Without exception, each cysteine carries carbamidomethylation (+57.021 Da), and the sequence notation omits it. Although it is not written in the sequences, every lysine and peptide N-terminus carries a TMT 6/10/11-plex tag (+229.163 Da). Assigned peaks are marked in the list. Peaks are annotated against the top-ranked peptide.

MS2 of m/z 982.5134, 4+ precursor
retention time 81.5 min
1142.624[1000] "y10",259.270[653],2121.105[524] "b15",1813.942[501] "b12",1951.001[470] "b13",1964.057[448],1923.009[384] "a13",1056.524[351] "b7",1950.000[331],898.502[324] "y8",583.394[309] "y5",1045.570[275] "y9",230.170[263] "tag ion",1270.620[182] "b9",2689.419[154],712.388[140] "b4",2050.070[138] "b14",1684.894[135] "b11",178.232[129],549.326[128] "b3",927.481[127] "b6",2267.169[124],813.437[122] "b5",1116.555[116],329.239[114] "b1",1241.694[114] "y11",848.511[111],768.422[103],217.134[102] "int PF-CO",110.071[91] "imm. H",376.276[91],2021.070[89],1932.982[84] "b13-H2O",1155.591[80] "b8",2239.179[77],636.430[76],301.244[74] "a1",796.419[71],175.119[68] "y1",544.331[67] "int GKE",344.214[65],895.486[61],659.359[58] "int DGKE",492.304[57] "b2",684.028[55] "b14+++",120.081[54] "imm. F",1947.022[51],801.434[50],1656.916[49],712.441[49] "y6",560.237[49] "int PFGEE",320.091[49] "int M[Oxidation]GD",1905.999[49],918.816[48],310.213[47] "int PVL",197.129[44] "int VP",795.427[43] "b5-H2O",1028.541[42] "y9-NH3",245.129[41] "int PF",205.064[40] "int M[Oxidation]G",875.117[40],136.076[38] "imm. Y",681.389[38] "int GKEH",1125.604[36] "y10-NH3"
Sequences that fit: {"VYGYTNEVDGKEHVAFVM[Oxidation]GDVPFGEEPVLVR": "good"}
PTMs: oxidation on M18; Formula: C173[13C]8H274N40[15N]2O53S; Precursor mass error: +7.1 ppm; Share of listed intensity explained: 70%; Backbone bonds with an ion: 21 of 30; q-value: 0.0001; Protein: Riboflavin biosynthesis protein RibBA (ribBA, P17620); Location: 221-251; Protein's organism: Bacillus subtilis; Neutral mass: 3926.024 Da; Order taken from the database: G10-K11, F16-D20, G24-E25, P27-V30

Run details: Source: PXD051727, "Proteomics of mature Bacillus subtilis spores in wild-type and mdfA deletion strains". This one is from Bacillus subtilis PY79. Conditions of this sample: strain: PY79; material: mature spores; extract: high pH reversed-phase peptide fraction; fraction: 4. The sample was digested using trypsin. Which instrument? Orbitrap Fusion.